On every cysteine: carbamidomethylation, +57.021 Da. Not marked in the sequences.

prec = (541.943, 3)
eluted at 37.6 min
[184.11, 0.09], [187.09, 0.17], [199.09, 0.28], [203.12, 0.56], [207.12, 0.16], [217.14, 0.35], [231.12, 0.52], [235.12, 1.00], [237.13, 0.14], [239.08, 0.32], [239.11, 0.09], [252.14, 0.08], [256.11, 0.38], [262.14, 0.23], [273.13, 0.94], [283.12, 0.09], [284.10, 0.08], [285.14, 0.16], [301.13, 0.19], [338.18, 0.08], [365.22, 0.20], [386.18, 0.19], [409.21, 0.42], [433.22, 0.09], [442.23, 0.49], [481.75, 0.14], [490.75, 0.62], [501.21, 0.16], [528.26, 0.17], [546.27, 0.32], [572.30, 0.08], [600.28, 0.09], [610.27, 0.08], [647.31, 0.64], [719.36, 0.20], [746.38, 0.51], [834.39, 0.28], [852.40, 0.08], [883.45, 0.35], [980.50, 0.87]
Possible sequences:
1. NWVMIPHVTHFDK, very strong
Formula: C76H110N20O18S
Explained intensity: 80%
Bonds covered: 8 of 12
Order taken from the database: N1-W2, V3-I5, D12-K13
Peaks accounted for:
* 262.14 = y(2)
* 409.21 = y(3)
* 546.27 = y(4)
* 647.31 = y(5)
* 746.38 = y(6)
* 883.45 = y(7)
* 442.23 = y(7)^2
* 980.50 = y(8)
* 490.75 = y(8)^2
* 301.13 = b(2)
* 528.26 = y(4)-H2O
* 433.22 = y(7)-H2O^2
* 481.75 = y(8)-H2O^2
* 283.12 = b(2)-H2O
* 284.10 = b(2)-NH3
* 273.13 = a(2)
* 203.12 = internal VM-CO
* 207.12 = internal PH-CO
* 231.12 = internal VM
* 235.12 = internal PH
* 237.13 = internal HV
* 239.11 = internal TH
* 285.14 = internal HF
* 338.18 = internal HVT
* 386.18 = internal THF
* 501.21 = internal THFD
* 572.30 = internal PHVTH
* 719.36 = internal PHVTHF

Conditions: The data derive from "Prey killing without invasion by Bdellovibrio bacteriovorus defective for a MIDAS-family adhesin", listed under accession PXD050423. The sample: organism: Escherichia coli prey with Bdellovibrio bacteriovorus predator; strain: B. bacteriovorus HD100 Δbd0875 on E. coli S17-1; material: empty bdelloplasts enriched by Percoll gradient; genotype: predator deletion of bd0875 (MIDAS adhesin). Proteolysis: trypsin. Setup: Q Exactive, HCD.